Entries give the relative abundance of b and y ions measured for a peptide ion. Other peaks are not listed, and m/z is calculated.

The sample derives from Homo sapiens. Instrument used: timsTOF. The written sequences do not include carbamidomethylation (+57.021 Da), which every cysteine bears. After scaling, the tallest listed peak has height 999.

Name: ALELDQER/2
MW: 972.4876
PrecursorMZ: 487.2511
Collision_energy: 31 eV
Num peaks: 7
314.171 251 b3
427.255 97 b4
432.220 277 y3
547.247 239 y4
660.331 599 y5
789.374 999 y6
902.458 74 y7

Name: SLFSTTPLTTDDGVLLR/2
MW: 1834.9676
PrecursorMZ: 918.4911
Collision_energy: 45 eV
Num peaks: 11
288.203 507 y2
557.377 999 y5
637.319 187 b6
672.404 515 y6
787.431 414 y7
888.479 375 y8
989.526 773 y9
1102.610 164 y10
1164.578 695 b11
1199.663 741 y11
1488.790 328 y14

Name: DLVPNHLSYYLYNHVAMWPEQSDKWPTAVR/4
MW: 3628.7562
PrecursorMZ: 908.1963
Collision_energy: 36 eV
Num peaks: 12
229.118 500 b2
446.272 65 y4
543.325 811 y5
676.341 391 b6
729.404 420 y6
857.499 65 y7
865.420 999 b14++
865.920 333 y14++
901.438 224 y15++
950.473 239 b16++
950.972 434 y16++
1076.523 275 y18++

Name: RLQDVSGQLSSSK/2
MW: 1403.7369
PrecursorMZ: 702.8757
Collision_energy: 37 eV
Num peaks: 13
321.177 690 y3
408.209 97 y4
513.278 433 b4
612.346 318 b5
699.378 628 b6
706.373 548 y7
756.400 999 b7
793.405 610 y8
884.458 513 b8
892.473 300 y9
997.543 477 b9
1084.575 380 b10
1171.607 610 b11

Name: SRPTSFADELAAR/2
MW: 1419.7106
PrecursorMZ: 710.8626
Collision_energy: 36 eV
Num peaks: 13
244.140 504 b2
430.277 999 y4
559.320 374 y5
674.347 443 y6
676.341 469 b6
745.384 330 y7
747.378 686 b7
862.405 686 b8
979.484 96 y9
991.448 478 b9
1080.532 408 y10
1175.569 339 b11
1177.585 200 y11

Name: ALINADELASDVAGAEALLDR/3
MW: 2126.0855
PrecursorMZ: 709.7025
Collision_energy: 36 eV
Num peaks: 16
290.146 229 y2
403.230 241 y3
412.255 382 b4
507.783 999 y10++
516.314 341 y4
587.351 799 y5
716.394 311 y6
727.362 441 b7
787.431 405 y7
840.446 165 b8
844.452 382 y8
911.483 247 b9
915.447 294 y18++
915.489 353 y9
1014.558 329 y10
1113.542 341 b11

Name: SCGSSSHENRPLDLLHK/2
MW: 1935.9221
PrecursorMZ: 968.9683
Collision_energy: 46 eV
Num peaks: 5
397.256 999 y3
832.289 135 b8
991.605 247 y8
1102.433 460 b10
1427.597 236 b13

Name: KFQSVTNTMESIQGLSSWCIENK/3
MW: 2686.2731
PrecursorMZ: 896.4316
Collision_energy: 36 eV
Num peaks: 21
453.738 748 b8++
503.282 496 y4
519.258 541 b9++
583.779 483 b10++
597.285 999 y10++
627.295 445 b11++
661.314 290 y11++
691.377 677 b6
776.377 612 b14++
832.919 348 b15++
876.435 606 b16++
906.468 58 b8
936.424 464 y7
1023.456 284 y8
1037.508 251 b9
1136.541 309 y9
1166.551 528 b10
1193.562 528 y10
1253.583 290 b11
1271.091 335 b22++
1321.620 135 y11

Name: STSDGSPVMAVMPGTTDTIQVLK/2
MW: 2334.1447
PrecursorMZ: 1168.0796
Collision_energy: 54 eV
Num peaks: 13
487.324 999 y4
535.199 168 b6
632.252 604 b7
701.456 562 y6
731.321 470 b8
862.361 193 b9
933.398 403 b10
1018.578 512 y9
1032.467 353 b11
1075.599 277 y10
1163.507 336 b12
1172.652 470 y11
1303.693 596 y12

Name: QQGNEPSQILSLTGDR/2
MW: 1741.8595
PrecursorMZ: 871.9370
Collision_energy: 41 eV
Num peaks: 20
257.124 576 b2
347.167 451 y3
428.189 923 b4
448.215 500 y4
557.231 867 b5
561.299 825 y5
648.331 62 y6
741.316 375 b7
761.415 777 y7
869.375 236 b8
874.499 631 y8
982.459 257 b9
1002.558 541 y9
1089.590 368 y10
1095.543 354 b10
1186.643 999 y11
1315.685 146 y12
1429.728 673 y13
1486.750 326 y14
1568.755 62 b15

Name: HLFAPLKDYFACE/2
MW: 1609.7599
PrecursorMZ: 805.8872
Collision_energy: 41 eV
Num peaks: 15
251.150 358 b2
308.091 801 y2
398.219 613 b3
469.256 999 b4
526.197 556 y4
679.393 490 b6
804.287 735 y6
807.488 349 b7
922.515 349 b8
932.382 565 y7
1085.578 679 b9
1142.519 311 y9
1213.556 104 y10
1232.646 122 b10
1360.624 500 y11